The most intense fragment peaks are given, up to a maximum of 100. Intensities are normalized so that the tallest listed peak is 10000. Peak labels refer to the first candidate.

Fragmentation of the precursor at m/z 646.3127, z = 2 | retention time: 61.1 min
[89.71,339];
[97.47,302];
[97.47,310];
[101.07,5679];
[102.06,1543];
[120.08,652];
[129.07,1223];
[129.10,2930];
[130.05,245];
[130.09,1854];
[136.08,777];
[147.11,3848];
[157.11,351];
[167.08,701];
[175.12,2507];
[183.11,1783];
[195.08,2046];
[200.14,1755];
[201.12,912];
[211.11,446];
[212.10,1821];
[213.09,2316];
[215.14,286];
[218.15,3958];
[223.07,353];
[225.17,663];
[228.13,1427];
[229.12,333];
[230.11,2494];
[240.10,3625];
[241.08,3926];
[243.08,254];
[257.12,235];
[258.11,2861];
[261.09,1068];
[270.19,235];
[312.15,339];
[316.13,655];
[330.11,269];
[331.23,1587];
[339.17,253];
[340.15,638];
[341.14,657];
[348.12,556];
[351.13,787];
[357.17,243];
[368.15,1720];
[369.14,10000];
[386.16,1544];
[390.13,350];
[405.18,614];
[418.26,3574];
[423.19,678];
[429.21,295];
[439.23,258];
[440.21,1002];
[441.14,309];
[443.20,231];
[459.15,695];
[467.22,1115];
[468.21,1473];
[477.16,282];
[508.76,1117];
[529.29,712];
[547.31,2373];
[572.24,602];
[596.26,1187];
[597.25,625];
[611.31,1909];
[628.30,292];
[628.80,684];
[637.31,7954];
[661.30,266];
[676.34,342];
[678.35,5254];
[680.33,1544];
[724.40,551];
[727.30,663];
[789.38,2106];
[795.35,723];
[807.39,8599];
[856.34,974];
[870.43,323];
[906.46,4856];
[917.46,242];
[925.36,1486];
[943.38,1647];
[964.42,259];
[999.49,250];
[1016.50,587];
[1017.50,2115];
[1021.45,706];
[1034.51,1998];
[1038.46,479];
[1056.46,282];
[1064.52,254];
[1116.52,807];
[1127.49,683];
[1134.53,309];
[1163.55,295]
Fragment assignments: 369.14 b3-NH3+, 807.39 y7+, 637.31 prec-H2O++, 101.07 a1+, 678.35 y6+, 906.46 y8+, 218.15 y2+, 241.08 b2-NH3+, 147.11 y1+, 240.10 b2-H2O+, 418.26 y4+, 129.10 y1-H2O+, 258.11 b2+, 230.11 a2+, 547.31 y5+, 1017.50 y9-NH3+, 789.38 y7-H2O+, 1034.51 y9+, 130.09 y1-NH3+, 200.14 y2-H2O+, 368.15 b3-H2O+, 943.38 b8-H2O+, 331.23 y3+, 386.16 b3+, 102.06 imm E, 468.21 b4-NH3+, 228.13 internal QV, 596.26 b5-H2O+, 508.76 y9-H2O++, 467.22 b4-H2O+, 261.09 internal EM, 856.34 b7-H2O+, 201.12 y2-NH3+, 529.29 y5-H2O+, 1127.49 b10-H2O+, 727.30 b6-H2O+, 597.25 b5-NH3+, 1016.50 y9-H2O+, 348.12 internal MES, 211.11 internal VE-H2O, 390.13 internal EME, 229.12 internal VE, 1163.55 y10+, 1056.46 b9-H2O+, 477.16 internal EMES, 330.11 internal MES-H2O, 243.08 internal EM-H2O, 339.17 internal EQV-H2O, 357.17 internal EQV
Suggested sequence: QEQVEMESLAK
Reliability: 99%
Mods: none
Elemental formula: C53H90N14O21S
Theoretical neutral mass: 1290.6126 Da
Precursor mass error: -1.3 ppm
Matched intensity: 74%
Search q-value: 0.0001
Source protein: MICOS complex subunit Mic60 (Immt, Q8CAQ8)
Location: 211-221
Stretches of unproven order: none

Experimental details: Sample: Mus musculus. Sample conditions: genotype: wild type. Proteins were subjected to digestion with trypsin. For these measurements the instrument was Q Exactive Plus and fragmentation was done by HCD.